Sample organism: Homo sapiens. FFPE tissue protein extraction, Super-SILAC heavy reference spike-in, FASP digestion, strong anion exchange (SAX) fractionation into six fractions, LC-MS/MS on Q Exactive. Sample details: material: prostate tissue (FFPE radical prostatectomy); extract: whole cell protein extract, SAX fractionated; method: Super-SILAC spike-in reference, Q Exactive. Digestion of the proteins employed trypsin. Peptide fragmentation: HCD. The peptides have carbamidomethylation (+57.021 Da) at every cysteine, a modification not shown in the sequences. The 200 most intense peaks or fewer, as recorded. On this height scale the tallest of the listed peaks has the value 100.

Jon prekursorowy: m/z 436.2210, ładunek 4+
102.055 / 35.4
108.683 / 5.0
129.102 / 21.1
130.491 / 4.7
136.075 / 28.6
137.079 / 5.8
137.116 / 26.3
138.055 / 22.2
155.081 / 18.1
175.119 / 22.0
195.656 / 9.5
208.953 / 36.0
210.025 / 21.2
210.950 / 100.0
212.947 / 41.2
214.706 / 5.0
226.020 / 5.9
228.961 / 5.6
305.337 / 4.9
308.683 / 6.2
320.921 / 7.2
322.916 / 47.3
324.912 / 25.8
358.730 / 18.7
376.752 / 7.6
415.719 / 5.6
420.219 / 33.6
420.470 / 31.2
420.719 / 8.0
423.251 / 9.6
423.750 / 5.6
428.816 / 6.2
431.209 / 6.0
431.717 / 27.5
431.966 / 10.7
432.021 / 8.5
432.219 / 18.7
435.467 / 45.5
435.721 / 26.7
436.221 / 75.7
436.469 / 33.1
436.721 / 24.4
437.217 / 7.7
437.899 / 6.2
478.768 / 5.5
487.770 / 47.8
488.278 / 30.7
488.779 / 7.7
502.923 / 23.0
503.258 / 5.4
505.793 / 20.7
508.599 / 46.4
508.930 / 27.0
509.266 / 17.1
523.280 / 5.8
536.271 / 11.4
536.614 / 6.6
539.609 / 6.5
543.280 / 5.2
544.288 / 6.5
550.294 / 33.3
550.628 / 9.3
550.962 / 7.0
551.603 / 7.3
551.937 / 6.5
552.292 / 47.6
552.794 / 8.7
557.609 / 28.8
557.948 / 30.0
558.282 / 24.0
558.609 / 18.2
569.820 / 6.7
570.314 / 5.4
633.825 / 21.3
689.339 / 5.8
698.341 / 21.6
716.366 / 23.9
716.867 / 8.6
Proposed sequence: AM[Oxidation]KEYEEEERKKR (prob. 99%)
Modified residues: oxidation on M2; Monoisotopic mass: 1740.8465 Da; Intensity explained: 49%; Bonds covered: 9 of 12
Fragment annotation: 436.221 -> p^4; 487.770 -> y7^2; 552.292 -> y8^2; 508.599 -> y11^3; 102.055 -> E immonium; 420.219 -> p-CH4SO^4; 436.469 -> p^4 13C; 420.470 -> p-CH4SO^4 13C; 557.948 -> y12^3 13C; 557.609 -> y12^3; 136.075 -> Y immonium; 431.717 -> p-H2O^4; 508.930 -> y11^3 13C; 436.721 -> p^4 13C2; 558.282 -> y12^3 13C2; 175.119 -> y1; 698.341 -> y10^2; 633.825 -> y9^2; 358.730 -> y5^2; 432.219 -> p-NH3^4 13C; 155.081 -> b2-CH4SO; 509.266 -> y11^3 13C2; 431.966 -> p-NH3^4; 423.251 -> y6^2; 552.794 -> y8^2 13C; 420.719 -> p-CH4SO^4 13C2; 137.079 -> Y immonium 13C; 689.339 -> y10-H2O^2; 423.750 -> y6^2 13C; 478.768 -> y7-H2O^2